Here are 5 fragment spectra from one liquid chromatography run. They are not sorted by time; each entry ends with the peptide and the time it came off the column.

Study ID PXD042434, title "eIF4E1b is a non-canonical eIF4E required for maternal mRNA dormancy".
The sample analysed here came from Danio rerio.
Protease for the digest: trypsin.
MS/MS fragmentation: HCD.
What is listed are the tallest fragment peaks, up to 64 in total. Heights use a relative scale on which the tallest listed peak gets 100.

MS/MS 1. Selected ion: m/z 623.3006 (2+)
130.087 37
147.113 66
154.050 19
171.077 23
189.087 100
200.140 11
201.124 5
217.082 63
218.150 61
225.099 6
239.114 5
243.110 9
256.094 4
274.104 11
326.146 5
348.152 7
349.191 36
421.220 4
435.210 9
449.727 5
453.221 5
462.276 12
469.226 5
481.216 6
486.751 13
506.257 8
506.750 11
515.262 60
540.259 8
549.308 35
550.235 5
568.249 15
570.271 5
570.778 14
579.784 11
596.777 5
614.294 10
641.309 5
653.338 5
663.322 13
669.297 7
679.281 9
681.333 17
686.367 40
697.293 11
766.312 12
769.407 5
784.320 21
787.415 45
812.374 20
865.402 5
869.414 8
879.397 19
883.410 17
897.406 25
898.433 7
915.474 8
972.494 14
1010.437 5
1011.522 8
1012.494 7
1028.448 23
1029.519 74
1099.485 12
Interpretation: SEGGQTHSIMAK [very strong]
Marked peaks: 130.087 = y1-NH3, 147.113 = y1, 189.087 = a2, 200.140 = y2-H2O, 201.124 = y2-NH3, 217.082 = b2, 218.150 = y2, 225.099 = internal HS, 239.114 = internal TH, 243.110 = internal GGQ, 256.094 = b3-H2O, 274.104 = b3, 326.146 = internal THS, 349.191 = y3, 449.727 = y8-NH3^2, 462.276 = y4, 469.226 = internal HSIM, 486.751 = y9^2, 506.257 = y10-H2O^2, 506.750 = y10-NH3^2, 515.262 = y10^2, 549.308 = y5, 570.778 = y11-H2O^2, 579.784 = y11^2, 614.294 = parent-H2O^2, 669.297 = a7, 679.281 = b7-H2O, 686.367 = y6, 697.293 = b7, 766.312 = b8-H2O, 769.407 = y7-H2O, 784.320 = b8, 787.415 = y7, 869.414 = a9, 879.397 = b9-H2O, 897.406 = b9, 915.474 = y8, 972.494 = y9, 1010.437 = b10-H2O, 1012.494 = y10-NH3, 1028.448 = b10, 1029.519 = y10, 1099.485 = b11
Retention time: 15.4 min

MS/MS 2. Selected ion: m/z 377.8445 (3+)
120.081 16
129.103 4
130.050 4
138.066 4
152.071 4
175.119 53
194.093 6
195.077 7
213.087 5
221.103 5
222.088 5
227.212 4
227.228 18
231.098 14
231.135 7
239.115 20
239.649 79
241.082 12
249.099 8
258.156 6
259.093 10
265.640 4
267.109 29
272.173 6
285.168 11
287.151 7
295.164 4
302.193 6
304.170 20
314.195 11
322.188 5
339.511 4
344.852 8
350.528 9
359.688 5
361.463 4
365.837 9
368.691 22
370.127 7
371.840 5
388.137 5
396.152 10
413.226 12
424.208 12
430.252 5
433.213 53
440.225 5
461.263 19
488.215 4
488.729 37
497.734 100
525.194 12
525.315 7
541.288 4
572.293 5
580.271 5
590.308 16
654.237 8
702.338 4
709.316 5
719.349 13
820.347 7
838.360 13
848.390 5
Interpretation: HEEEEFRR [very strong]
Marked peaks: 120.081 = immonium F, 175.119 = y1, 231.098 = internal EE-CO, 231.135 = y3-NH3^2, 239.115 = a2, 239.649 = y3^2, 241.082 = internal EE-H2O, 249.099 = b2-H2O, 259.093 = internal EE, 267.109 = b2, 295.164 = y4-H2O^2, 304.170 = y4^2, 314.195 = y2-NH3, 359.688 = y5-H2O^2, 368.691 = y5^2, 370.127 = internal EEE-H2O, 371.840 = parent-H2O^3, 388.137 = internal EEE, 396.152 = b3, 424.208 = y6-H2O^2, 433.213 = y6^2, 461.263 = y3-NH3, 488.729 = y7-H2O^2, 497.734 = y7^2, 525.194 = b4, 590.308 = y4-NH3, 654.237 = b5, 719.349 = y5-NH3, 848.390 = y6-NH3
Retention time: 13.2 min

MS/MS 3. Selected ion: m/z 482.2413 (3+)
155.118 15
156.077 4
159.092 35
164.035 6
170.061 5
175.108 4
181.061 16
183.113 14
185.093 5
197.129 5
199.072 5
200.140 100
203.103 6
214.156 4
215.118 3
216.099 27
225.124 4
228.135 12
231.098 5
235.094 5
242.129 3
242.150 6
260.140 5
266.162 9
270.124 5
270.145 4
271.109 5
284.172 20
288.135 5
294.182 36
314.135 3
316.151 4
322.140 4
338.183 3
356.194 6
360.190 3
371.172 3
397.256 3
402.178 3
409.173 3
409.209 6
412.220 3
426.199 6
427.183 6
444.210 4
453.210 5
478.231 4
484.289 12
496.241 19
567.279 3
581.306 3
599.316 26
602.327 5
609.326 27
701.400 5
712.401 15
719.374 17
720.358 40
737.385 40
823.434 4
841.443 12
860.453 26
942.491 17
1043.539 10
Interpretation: SQWTTEIDSLHK [very strong]
Marked peaks: 159.092 = immonium W, 199.072 = b2-NH3, 216.099 = b2, 266.162 = y2-H2O, 284.172 = y2, 316.151 = internal IDS, 338.183 = internal SLH, 397.256 = y3, 402.178 = b3, 412.220 = y7-H2O^2, 453.210 = internal DSLH, 484.289 = y4, 581.306 = y5-H2O, 599.316 = y5, 712.401 = y6, 823.434 = y7-H2O, 841.443 = y7, 942.491 = y8, 1043.539 = y9
Retention time: 62.1 min

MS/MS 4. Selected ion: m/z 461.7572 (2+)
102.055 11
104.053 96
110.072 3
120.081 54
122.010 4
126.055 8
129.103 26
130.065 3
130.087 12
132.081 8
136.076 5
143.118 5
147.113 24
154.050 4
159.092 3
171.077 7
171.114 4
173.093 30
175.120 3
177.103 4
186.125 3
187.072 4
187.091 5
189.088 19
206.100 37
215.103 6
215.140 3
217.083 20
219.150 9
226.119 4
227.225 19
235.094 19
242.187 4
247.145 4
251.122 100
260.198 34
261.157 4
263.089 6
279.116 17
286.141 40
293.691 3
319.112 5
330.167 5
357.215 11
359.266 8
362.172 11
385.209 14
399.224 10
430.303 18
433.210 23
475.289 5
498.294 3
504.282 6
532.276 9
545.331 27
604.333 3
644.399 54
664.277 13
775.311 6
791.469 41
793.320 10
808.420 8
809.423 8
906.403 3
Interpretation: MFVDAVLK [very strong]
Marked peaks: 104.053 = immonium M, 120.081 = immonium F, 129.103 = y1-H2O, 130.087 = y1-NH3, 143.118 = internal AV-CO, 147.113 = y1, 171.114 = internal AV, 187.072 = internal DA, 215.103 = internal VD, 219.150 = internal FV-CO, 242.187 = y2-H2O, 247.145 = internal FV, 251.122 = a2, 260.198 = y2, 279.116 = b2, 286.141 = internal VDA, 359.266 = y3, 362.172 = internal FVD, 385.209 = internal VDAV, 399.224 = internal DAVL, 430.303 = y4, 433.210 = internal FVDA, 545.331 = y5, 644.399 = y6, 791.469 = y7
Retention time: 72.5 min

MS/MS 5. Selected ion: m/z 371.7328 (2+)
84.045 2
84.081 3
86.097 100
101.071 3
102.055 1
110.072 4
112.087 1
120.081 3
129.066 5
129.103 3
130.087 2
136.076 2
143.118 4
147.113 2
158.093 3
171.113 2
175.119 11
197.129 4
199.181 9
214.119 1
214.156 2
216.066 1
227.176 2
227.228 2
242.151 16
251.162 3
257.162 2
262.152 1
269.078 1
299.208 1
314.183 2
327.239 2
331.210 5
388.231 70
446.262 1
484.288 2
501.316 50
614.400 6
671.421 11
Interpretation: AGLIGGVR [very strong]
Marked peaks: 86.097 = immonium L/I, 101.071 = a2, 112.087 = immonium R-NH3, 129.066 = b2, 143.118 = internal GL-CO, 158.093 = y1-NH3, 171.113 = internal GL, 175.119 = y1, 199.181 = internal LI-CO, 214.119 = internal GGV, 214.156 = a3, 227.176 = internal LI, 242.151 = b3, 251.162 = y5^2, 257.162 = y2-NH3, 314.183 = y3-NH3, 331.210 = y3, 388.231 = y4, 484.288 = y5-NH3, 501.316 = y5, 614.400 = y6, 671.421 = y7
Retention time: 37.0 min